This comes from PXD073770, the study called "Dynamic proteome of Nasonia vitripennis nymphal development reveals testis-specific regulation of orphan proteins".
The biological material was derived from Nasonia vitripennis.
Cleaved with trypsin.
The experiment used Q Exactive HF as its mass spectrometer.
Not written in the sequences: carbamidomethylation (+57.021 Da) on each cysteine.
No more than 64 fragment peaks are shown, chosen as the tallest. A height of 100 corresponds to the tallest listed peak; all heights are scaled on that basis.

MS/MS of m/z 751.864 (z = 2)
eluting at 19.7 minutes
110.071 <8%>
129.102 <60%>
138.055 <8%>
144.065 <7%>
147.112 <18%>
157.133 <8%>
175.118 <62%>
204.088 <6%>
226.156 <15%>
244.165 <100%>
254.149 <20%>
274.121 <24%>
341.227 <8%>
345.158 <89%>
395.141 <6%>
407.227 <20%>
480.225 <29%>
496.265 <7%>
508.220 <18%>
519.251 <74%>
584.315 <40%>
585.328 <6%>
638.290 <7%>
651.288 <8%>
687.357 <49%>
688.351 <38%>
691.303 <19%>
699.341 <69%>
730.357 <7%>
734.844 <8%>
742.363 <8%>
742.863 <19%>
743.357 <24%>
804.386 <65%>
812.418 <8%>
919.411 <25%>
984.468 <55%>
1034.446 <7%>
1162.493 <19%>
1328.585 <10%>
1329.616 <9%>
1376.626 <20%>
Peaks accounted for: a2 (157.133) | y1 (175.118) | b3 (341.227) | y4 (519.251) | b5 (584.315) | y11-NH3^2 (651.288) | y6 (691.303) | b6 (699.341) | p-H2O^2 (742.863) | p-NH3^2 (743.357) | y7 (804.386) | b7 (812.418) | y8 (919.411) | b9 (984.468) | y9 (1034.446) | y10 (1162.493) | b12 (1328.585)
Peptide call: ALRQDDIGDNTER [near certain]
Mods: none | Chemical formula: C59H99N21O25 | Calculated monoisotopic mass: 1501.7121 Da | Explained intensity: 47% | From protein: Vitellogenin domain-containing protein (A0A7M7GF21) | Species: Nasonia vitripennis